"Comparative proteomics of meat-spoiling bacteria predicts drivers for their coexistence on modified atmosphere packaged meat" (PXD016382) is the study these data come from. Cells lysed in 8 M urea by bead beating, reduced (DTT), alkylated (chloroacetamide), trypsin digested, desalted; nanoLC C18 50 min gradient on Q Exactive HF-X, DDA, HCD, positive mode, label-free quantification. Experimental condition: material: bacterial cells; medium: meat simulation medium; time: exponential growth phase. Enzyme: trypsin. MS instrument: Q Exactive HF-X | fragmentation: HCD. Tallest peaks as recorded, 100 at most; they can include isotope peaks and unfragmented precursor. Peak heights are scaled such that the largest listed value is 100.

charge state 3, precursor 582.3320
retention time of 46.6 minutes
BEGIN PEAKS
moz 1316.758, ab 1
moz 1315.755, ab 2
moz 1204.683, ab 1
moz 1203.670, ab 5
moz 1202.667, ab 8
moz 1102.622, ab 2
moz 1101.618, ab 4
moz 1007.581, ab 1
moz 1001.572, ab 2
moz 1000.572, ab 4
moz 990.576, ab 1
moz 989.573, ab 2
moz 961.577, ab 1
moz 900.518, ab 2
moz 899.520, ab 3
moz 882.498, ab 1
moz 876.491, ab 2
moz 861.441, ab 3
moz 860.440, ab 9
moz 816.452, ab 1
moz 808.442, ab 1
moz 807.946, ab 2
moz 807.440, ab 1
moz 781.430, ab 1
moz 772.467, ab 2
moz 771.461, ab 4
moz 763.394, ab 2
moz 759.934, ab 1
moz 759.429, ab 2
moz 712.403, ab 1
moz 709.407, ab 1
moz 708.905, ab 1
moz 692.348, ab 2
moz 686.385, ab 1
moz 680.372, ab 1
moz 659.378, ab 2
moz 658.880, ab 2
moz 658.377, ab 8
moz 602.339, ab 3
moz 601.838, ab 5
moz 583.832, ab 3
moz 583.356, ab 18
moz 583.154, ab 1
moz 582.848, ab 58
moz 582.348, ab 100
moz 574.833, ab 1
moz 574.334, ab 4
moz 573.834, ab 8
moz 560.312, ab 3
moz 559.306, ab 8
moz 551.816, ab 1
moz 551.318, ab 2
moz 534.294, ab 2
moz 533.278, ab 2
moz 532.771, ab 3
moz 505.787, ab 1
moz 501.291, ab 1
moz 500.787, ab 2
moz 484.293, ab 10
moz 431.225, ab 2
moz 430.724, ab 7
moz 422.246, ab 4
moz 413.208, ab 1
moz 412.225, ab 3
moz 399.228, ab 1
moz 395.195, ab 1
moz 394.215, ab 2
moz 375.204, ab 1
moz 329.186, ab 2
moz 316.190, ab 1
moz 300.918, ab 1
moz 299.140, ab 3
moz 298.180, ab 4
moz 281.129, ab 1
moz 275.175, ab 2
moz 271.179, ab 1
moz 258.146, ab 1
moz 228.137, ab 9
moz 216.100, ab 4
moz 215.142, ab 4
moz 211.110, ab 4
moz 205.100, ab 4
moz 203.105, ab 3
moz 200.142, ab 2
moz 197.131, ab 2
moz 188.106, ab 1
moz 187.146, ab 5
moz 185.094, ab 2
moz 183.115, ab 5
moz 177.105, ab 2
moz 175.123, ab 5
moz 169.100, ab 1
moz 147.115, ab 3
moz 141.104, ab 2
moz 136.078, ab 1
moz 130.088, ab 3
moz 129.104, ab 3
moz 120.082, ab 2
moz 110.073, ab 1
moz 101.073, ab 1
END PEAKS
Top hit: INTTITTTQLVHFQK - confident
Theoretical neutral mass: 1743.9519 Da; Precursor mass error: +12.7 ppm; Explained intensity: 30%; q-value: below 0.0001; Protein's organism: Leuconostoc gelidum; Order taken from the database: none
Labelled peaks: 101.073 Imm-Q | 110.073 Imm-H | 120.082 Imm-F | 129.104 y1-18 | 130.088 y1-17 | 147.115 y1 | 200.142 a2 | 211.110 b2-17 | 228.137 b2 | 258.146 y2-17 | 275.175 y2 | 298.180 internal-TTI-18 | 316.190 internal-TTI | 329.186 b3 | 412.225 b4-18 | 413.208 b4-17 | 422.246 y3 | 500.787 y8^2 | 501.291 y8^2 M+1 | 551.318 y9^2 | 551.816 y9^2 M+1 | 559.306 y4 | 560.312 y4 M+1 | 601.838 y10^2 | 602.339 y10^2 M+1 | 658.377 y5 | 659.378 y5 M+1 | 708.905 y12^2 | 709.407 y12^2 M+1 | 759.429 y13^2 | 759.934 y13^2 M+1 | 771.461 y6 | 772.467 y6 M+1 | 807.440 y14-18^2 | 807.946 y14-17^2 | 808.442 y14-17^2 M+1 | 816.452 y14^2 | 882.498 y7-17 | 899.520 y7 | 900.518 y7 M+1 | 1000.572 y8 | 1001.572 y8 M+1 | 1101.618 y9 | 1102.622 y9 M+1 | 1202.667 y10 | 1203.670 y10 M+1 | 1204.683 y10 M+2 | 1315.755 y11 | 1316.758 y11 M+1